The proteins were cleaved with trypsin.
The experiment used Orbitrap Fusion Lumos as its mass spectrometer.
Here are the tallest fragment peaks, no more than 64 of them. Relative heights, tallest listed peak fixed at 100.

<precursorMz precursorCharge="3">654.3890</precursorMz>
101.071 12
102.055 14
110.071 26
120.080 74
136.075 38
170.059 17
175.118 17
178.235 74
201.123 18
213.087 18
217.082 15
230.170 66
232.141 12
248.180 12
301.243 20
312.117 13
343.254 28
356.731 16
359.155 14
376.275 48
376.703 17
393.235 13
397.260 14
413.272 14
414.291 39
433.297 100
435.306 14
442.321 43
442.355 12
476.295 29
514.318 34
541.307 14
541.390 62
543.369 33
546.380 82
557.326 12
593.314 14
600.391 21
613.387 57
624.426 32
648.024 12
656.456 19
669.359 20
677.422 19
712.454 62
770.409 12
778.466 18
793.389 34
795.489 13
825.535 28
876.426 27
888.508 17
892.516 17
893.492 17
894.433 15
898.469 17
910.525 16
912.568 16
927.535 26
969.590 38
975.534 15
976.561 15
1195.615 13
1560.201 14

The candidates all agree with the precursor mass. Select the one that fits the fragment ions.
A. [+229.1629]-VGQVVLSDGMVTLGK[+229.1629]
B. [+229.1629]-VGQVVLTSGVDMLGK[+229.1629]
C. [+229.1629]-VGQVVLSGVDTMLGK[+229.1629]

It's C: [+229.1629]-VGQVVLSGVDTMLGK[+229.1629].

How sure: near certain
Peak annotations: y_1 (376.275), y_2 (433.297), y_3 (546.380), y_4 (677.422), y_5 (778.466), y_6 (893.492), b_3 (514.318), b_4 (613.387), b_5 (712.454), b_6 (825.535), b_7 (912.568), b_8 (969.590), y_7-NH3 (975.534), a_1 (301.243), int. SGVD (359.155), imm. Q (101.071), whole tag (230.170)